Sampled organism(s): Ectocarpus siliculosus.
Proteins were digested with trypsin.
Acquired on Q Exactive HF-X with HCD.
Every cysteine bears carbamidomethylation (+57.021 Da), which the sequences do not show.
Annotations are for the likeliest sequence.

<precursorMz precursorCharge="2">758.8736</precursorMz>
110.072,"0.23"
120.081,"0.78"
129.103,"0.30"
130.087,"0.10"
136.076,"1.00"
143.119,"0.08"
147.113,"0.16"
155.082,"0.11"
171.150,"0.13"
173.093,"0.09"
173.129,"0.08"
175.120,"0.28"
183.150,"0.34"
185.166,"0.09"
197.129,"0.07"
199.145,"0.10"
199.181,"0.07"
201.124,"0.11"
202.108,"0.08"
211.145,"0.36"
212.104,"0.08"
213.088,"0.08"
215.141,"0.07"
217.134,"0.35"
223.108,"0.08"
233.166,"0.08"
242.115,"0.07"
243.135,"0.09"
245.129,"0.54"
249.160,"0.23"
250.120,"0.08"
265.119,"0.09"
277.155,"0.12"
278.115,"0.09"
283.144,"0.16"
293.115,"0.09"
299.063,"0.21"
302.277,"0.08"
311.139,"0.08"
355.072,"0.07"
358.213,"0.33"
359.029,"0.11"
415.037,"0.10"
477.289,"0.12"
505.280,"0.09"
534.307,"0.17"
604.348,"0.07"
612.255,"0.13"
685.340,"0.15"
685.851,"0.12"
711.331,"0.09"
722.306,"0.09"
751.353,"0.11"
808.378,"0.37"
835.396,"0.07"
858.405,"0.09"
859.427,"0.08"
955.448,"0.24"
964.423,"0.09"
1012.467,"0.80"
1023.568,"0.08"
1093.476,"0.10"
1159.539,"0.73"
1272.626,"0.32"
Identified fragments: 175.120 -> y1 +R, 534.307 -> y4 +PVY, 751.353 -> y6 +GC, 808.378 -> y7 +G, 955.448 -> y8 +F, 1012.467 -> y9 +G, 1159.539 -> y10 +F, 1272.626 -> y11 +L, 685.340 -> y12 2+ +P, 245.129 -> b2 +FP, 358.213 -> b3 +L, 505.280 -> b4 +F, 217.134 -> a2, 477.289 -> a4, 183.150 -> int(PL-CO), 197.129 -> int(PV), 211.145 -> int(PL), 120.081 -> immonium F, 136.076 -> immonium Y
Assignment: FPLFGFGGCPVYR, probability 0.99
Mods: only the fixed ones
Explained intensity: 60%
Cleavages seen: 9 of 12
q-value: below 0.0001
Protein: N/a (Copine, D7FXN0)
Protein positions: 348-360
Organism: Ectocarpus siliculosus
Neutral mass: 1515.733 Da
Order not fixed by the main ion series: G8-C9, P10-Y12